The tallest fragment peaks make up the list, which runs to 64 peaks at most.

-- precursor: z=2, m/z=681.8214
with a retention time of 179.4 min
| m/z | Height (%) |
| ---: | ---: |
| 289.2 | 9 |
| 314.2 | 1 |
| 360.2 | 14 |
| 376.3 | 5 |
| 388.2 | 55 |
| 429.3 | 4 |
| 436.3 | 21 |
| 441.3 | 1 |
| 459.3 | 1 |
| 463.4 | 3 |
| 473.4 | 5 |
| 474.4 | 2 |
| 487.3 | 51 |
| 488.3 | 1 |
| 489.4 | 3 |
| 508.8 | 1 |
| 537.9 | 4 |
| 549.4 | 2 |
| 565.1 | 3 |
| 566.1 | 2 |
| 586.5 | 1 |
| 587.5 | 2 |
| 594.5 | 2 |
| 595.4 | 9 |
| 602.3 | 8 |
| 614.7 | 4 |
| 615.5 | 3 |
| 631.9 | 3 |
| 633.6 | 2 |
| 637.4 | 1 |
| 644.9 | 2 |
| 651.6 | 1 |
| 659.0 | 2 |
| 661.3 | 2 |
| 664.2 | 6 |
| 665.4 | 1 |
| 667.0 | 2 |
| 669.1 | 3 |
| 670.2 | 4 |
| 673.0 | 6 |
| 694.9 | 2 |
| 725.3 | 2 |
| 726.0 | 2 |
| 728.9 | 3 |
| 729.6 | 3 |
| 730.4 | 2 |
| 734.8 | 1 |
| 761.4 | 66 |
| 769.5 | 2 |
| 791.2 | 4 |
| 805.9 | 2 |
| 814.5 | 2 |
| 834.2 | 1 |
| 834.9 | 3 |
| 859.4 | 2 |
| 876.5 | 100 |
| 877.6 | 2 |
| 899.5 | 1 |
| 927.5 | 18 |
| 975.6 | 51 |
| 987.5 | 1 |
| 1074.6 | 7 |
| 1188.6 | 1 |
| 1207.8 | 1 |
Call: (+42.01)-MDVVDPDIFNR - almost certain, 99%
Cleavages seen: 8 of 10 | Organism: Homo sapiens
Fragment annotation: 289.2: b2 or y2; 360.2: a3; 388.2: b3; 436.3: y3; 487.3: b4; 488.3: b4+i; 537.9: y9(2+); 549.4: y4; 595.4: y10(2+); 602.3: b5; 673.0: p-18(2+); 761.4: y6; 814.5: b7; 859.4: y7-17; 876.5: y7; 877.6: y7+i; 927.5: b8; 975.6: y8; 1188.6: b10

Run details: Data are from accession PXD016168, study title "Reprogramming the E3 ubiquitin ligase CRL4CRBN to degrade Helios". This sample is of Homo sapiens origin. The protein sample was treated with trypsin for digestion. Mass spectrometer Orbitrap Fusion Lumos, fragmentation CID. Expect fragment mass errors of up to 0.5 m/z.